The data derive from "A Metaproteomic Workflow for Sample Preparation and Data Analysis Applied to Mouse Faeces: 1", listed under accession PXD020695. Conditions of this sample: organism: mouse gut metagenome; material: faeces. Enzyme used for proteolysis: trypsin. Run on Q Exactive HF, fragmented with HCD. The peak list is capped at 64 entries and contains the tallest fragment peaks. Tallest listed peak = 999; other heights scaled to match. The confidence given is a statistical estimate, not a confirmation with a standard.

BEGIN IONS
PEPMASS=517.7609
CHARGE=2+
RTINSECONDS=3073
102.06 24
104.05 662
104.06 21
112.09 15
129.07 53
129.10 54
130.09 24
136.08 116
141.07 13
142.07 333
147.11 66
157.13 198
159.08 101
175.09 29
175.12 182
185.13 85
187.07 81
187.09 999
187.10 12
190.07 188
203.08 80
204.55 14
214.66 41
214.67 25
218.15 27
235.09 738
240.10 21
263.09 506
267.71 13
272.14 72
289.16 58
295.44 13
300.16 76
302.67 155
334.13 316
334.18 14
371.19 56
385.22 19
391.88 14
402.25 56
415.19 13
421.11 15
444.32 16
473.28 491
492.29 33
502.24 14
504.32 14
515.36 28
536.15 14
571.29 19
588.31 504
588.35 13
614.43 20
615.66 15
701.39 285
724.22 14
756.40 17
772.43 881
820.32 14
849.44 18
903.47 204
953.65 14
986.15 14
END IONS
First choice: MMAIDALNR, 0.99
Formula: C42H75N13O13S2; Precursor mass error: +2.3 ppm; Explained intensity: 69%; Bonds covered: 8 of 8; Residues the ladder does not order: none
Assigned peaks: imm M 104.05; imm R-17 112.09; internal AI-28 157.13; internal DA-28 159.08; internal MA-28 175.09; y(1) 175.12; internal AI 185.13; internal DA 187.07; internal MA 203.08; a(2) 235.09; b(2) 263.09; y(2)-17 272.14; y(2) 289.16; internal AID 300.16; b(3) 334.13; internal AIDA 371.19; y(3)-17 385.22; y(3) 402.25; y(4) 473.28; y(5)-17 571.29; y(5) 588.31; y(6) 701.39; y(7) 772.43; y(8) 903.47